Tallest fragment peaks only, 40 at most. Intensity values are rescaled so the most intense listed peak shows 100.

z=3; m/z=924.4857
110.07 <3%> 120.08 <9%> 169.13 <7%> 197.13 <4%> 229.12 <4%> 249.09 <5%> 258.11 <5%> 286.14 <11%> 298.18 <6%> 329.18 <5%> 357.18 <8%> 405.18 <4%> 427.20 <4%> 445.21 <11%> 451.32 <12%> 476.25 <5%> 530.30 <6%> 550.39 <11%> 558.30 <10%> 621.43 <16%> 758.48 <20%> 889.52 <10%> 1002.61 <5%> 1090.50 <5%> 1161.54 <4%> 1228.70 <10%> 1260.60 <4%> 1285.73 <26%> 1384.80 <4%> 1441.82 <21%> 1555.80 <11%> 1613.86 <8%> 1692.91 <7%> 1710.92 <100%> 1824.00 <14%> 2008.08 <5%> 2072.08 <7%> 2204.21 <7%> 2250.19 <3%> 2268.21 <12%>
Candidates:
- VEGAFPVTM(ox)LPGDGVGPELMHAVK(tmtpro) | 0.85
- VEGAFP(ox)VTMLPGDGVGPELMHAVK(tmtpro) | 0.10
Modified residues: oxidation on M9 and a TMTpro tag on K24 | Molecular formula: C118[13C]7H200N28[15N]2O36S2 | Theoretical neutral mass: 2770.4358 Da | Intensity explained: 91% | Backbone bonds with an ion: 18 of 23 | Residues the ladder does not order: V1-E2, P6-V7, T8-M9, G12-D13, P17-E18
Assignments, assuming the first: y14 (1710.92); y9 (1285.73); y11 (1441.82); y4 (758.48); y3 (621.43); y15 (1824.00); y1 (451.32); y19 (2268.21); y2 (550.39); int. PVTM(ox) (445.21); b3 (286.14); y8 (1228.70); y5 (889.52); int. PVTM(ox)L (558.30); imm(F) (120.08); b4 (357.18); y13 (1613.86); int. PV-28 (169.13); y14-18 (1692.91); y19-64 (2204.21); y17 (2072.08); int. PVT (298.18); int. TM(ox) (249.09); y17-64 (2008.08); a4 (329.18); int. EGA (258.11); y6 (1002.61); b2 (229.12); int. EGAF (405.18); int. PV (197.13); y10 (1384.80); y19-18 (2250.19); imm(H) (110.07)

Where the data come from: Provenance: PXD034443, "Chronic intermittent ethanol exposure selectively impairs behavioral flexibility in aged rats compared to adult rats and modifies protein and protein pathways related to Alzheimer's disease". The sample material stems from Rattus norvegicus. Sample details: material: hippocampus; time: young adult (8 weeks old at start); tmt mix: ethanol gavage and water gavage rats; fraction: 21. Digest: trypsin. Measured on Q Exactive HF.